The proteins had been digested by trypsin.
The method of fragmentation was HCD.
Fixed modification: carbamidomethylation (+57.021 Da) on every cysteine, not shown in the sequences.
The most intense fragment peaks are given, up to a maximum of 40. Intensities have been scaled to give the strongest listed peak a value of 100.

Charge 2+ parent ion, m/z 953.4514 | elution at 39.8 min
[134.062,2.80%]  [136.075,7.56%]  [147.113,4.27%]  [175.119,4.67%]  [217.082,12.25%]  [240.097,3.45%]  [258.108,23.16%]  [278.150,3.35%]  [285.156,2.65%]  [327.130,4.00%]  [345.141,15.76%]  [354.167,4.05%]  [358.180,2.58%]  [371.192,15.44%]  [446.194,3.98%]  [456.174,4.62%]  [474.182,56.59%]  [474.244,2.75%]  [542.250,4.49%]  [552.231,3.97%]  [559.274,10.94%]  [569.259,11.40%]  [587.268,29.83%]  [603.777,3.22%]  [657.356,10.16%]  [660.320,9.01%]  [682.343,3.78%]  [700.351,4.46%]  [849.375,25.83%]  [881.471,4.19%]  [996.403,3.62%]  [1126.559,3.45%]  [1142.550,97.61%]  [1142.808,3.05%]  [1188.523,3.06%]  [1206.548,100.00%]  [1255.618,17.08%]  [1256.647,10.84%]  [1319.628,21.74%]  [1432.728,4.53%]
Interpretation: SEQELIPIM[+15.9949]PTEEMSR
How sure: 0.99
Modifications: oxidation on M9; Calculated mass: 1904.8860 Da; Intensity explained: 87%; Cleavages seen: 9 of 15; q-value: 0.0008; Residues the ladder does not order: S1-E2, P7-I8, P10-T11, E12-S15
Peak labels:
1206.55 y10
1142.55 y10-CH4SO
474.18 b4
587.27 b5
849.38 y7
258.11 int. EQ
1319.63 y11
1255.62 b11
345.14 b3
371.19 int. QEL
217.08 b2
569.26 b5-H2O
559.27 a5
660.32 y11(2+)
175.12 y1
456.17 b4-H2O
1432.73 y12
700.35 b6
327.13 b3-H2O
682.34 b6-H2O
996.40 y8
240.10 int. EQ-H2O
603.78 y10(2+)
358.18 int. PIM[+15.9949]